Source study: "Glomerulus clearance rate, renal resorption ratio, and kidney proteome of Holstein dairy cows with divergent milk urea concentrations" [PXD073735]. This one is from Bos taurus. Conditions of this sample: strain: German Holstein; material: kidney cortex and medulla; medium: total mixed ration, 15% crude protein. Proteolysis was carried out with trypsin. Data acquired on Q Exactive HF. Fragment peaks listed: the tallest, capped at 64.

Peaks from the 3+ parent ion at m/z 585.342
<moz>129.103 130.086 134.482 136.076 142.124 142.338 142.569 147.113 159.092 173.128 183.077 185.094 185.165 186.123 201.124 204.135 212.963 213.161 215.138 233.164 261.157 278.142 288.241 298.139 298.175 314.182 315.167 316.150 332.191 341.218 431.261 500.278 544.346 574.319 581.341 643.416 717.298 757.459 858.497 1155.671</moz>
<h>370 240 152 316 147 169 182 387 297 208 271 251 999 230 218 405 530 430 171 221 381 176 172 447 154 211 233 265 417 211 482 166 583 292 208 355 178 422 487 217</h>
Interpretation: LVDSLAPSITNVLVQGK
Confidence: 0.99
Also possible: nothing close
Theoretical neutral mass: 1752.9985 Da; Explained intensity: 69%; Bond coverage: 10 of 16; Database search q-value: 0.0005; Source protein: Phosphorylase b kinase regulatory subunit (PHKB, A0ABI0NLX4); Species: Bos taurus; Measured neutral mass: 1753.004 Da
Assignments: 147.11 is y1, 204.14 is y2, 332.19 is y3, 431.26 is y4, 544.35 is y5, 643.42 is y6, 757.46 is y7, 858.50 is y8, 1155.67 is y11, 213.16 is b2, 129.10 is y1-H2O, 130.09 is y1-NH3, 186.12 is y2-H2O, 314.18 is y3-H2O, 315.17 is y3-NH3, 185.17 is a2, 173.13 is int SL-CO, 185.09 is int PS, 201.12 is int SL, 215.14 is int IT, 298.14 is int DSL-H2O, 298.18 is int PSI, 316.15 is int DSL, 341.22 is int LVQ